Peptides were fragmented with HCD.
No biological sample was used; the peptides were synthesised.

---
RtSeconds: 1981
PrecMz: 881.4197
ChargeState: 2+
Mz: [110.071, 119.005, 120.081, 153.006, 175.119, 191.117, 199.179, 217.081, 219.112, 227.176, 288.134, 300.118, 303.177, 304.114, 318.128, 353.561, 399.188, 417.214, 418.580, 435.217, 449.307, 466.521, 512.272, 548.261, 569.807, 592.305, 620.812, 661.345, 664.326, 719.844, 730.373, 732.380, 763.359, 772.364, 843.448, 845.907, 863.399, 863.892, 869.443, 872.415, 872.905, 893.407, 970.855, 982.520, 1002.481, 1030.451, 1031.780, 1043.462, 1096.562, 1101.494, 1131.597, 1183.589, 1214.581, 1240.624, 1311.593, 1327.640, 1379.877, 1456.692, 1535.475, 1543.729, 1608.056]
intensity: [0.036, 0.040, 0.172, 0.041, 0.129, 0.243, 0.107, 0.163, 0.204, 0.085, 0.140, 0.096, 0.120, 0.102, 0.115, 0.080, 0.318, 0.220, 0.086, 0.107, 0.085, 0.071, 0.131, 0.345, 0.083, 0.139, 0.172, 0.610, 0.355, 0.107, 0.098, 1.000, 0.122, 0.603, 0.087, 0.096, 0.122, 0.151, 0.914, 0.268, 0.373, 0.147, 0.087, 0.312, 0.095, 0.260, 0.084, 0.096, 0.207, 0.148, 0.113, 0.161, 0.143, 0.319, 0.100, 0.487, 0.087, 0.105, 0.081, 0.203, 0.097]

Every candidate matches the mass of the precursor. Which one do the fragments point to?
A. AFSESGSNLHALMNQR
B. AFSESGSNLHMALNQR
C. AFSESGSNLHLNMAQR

A = AFSESGSNLHALMNQR. In terms of matched b and y ions, the counts are 24 for A, 20 for B and 19 for C.

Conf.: 0.99
Labelled peaks: 110.071 -> Imm-H; 120.081 -> Imm-F; 175.119 -> y1; 191.117 -> a2; 217.081 -> SE internal; 219.112 -> b2; 288.134 -> b3-H2O; 303.177 -> y2; 304.114 -> SES internal; 417.214 -> y3; 548.261 -> y4; 592.305 -> y10++; 620.812 -> y11++; 661.345 -> y5; 664.326 -> y12++; 719.844 -> y13-H2O++; 732.380 -> y6; 763.359 -> y14-H2O++; 772.364 -> y14++; 845.907 -> y15++; 869.443 -> y7; 872.415 -> precursor-H2O++; 872.905 -> precursor-NH3++; 893.407 -> b9; 982.520 -> y8; 1030.451 -> b10; 1096.562 -> y9; 1101.494 -> b11; 1183.589 -> y10; 1214.581 -> b12; 1240.624 -> y11; 1327.640 -> y12; 1456.692 -> y13; 1543.729 -> y14